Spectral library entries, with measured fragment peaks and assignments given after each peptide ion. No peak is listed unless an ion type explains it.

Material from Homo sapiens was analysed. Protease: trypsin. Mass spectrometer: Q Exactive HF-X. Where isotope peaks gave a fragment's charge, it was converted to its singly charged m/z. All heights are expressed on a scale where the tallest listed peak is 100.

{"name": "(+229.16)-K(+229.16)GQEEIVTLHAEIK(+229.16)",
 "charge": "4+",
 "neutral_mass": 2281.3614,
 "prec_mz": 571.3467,
 "ms2": [[101.071, 12, "immonium Q"], [102.055, 10, "immonium E"], [110.071, 100, "immonium H"], [230.170, 77, "whole tag"], [376.276, 62, "y1"], [489.360, 17, "y2"], [618.404, 20, "y3"], [689.440, 31, "y4"], [826.500, 12, "y5"], [1030.594, 46, "b5"], [1115.684, 20, "a6"], [1143.678, 40, "b6"], [1242.748, 39, "b7"], [1325.784, 61, "b8-H2O"], [1343.794, 42, "b8"]]}
Confidence: 99%